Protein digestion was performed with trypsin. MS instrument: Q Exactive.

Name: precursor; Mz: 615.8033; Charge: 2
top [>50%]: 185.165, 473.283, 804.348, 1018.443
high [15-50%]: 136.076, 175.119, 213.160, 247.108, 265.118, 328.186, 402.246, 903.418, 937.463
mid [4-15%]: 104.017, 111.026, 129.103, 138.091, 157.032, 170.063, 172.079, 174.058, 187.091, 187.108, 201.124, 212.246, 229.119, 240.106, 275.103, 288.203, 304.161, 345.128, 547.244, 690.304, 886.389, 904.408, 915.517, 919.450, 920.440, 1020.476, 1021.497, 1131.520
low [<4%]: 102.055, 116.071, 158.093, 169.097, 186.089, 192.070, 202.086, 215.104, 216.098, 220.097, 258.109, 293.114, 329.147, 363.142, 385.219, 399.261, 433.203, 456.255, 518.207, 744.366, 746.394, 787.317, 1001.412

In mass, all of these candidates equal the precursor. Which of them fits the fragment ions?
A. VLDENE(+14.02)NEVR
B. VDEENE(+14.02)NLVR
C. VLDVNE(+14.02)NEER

Option C. Count of matched b and y ions: 6 for A, 3 for B and 11 for C.

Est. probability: 90%
Peak identities:
  102.06 imm E
  158.09 y1-NH3+
  175.12 y1+
  185.17 a2+
  187.11 internal-DV-CO
  201.12 internal-LD-CO
  213.16 b2+
  215.10 internal-DV
  229.12 internal-LD
  258.11 internal-NE(+14.02)
  304.16 y2+
  328.19 b3+
  329.15 internal-DVN
  433.20 y3+
  547.24 y4+
  690.30 y5+
  787.32 y6-NH3+
  804.35 y6+
  886.39 y7-NH3+
  903.42 y7+
  1001.41 y8-NH3+
  1018.44 y8+
  1131.52 y9+